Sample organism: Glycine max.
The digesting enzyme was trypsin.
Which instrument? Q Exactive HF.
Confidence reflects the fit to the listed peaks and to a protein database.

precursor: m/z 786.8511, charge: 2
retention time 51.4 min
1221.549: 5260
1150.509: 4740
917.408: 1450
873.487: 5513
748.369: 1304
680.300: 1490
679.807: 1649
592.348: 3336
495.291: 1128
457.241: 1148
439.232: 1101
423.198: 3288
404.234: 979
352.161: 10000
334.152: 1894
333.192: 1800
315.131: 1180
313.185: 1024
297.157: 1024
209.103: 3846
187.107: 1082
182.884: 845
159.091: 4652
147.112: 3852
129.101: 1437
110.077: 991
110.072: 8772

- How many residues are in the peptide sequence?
  It contains 14 residues.

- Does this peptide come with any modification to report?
  Negative.

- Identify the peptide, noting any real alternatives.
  {"DVHAGSEESQEAWK": "99%"}

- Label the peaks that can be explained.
  b3 (352.161) | imm(H) (110.072) | y11 (1221.549) | y10 (1150.509) | imm(W) (159.091) | y1 (147.112) | internal HA (209.103) | b4 (423.198) | b3-H2O (334.152) | y2 (333.192) | y12 2+ (679.807) | y1-H2O (129.101) | y6 (748.369) | a2 (187.107) | y3 (404.234)

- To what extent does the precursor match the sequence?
  The m/z should be 786.8499 in theory, so the error is +1.5 ppm.

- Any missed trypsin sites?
  The peptide contains none.